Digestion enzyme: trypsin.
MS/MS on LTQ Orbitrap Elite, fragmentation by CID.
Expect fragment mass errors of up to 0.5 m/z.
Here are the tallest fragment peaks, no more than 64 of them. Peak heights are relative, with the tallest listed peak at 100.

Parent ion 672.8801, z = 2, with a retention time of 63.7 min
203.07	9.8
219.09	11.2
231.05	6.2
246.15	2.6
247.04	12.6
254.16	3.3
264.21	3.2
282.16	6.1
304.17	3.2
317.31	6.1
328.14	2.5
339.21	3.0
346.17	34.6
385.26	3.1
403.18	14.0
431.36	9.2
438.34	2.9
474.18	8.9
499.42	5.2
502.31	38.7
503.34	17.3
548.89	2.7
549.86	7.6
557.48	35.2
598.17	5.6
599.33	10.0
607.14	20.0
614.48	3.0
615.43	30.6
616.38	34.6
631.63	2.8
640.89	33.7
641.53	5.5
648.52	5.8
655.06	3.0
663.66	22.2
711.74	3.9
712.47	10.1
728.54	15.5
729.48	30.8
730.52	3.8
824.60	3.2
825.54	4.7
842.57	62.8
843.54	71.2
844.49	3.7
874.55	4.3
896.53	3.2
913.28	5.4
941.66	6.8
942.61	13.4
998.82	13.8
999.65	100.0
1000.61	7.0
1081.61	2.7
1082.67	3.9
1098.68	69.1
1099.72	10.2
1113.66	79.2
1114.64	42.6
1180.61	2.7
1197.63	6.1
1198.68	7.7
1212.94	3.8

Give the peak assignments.
m/z 246.15: y2 +VK
m/z 317.31: y3 +A
m/z 503.34: y5 +AD
m/z 616.38: y6 +L
m/z 729.48: y7 +I
m/z 843.54: y8 +N
m/z 942.61: y9 +V
m/z 999.65: y10 +G
m/z 1098.68: y11 +V
m/z 549.86: y11²⁺
m/z 247.04: b2 +M[Oxidation]V
m/z 346.17: b3 +V
m/z 403.18: b4 +G
m/z 502.31: b5 +V
m/z 842.57: b8 +NIL
m/z 1198.68: b12
m/z 328.14: b3-H2O
m/z 385.26: b4-H2O
m/z 824.60: b8-H2O
m/z 896.53: b9-NH3
m/z 1082.67: b11-NH3
m/z 219.09: a2
m/z 474.18: a5
m/z 599.33: b6-NH3 or y6-NH3
m/z 712.47: y7-NH3 or b7-NH3
m/z 663.66: parent-H2O²⁺
m/z 730.52: y7 iso1
m/z 844.49: y8 iso1

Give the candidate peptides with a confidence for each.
{"M[Oxidation]VVGVNILADAVK": "99%"}

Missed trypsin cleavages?
None were missed.

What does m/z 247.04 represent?
The peak at m/z 247.04 comes from b2, that is, the first 2 residues (MV), charge 1+.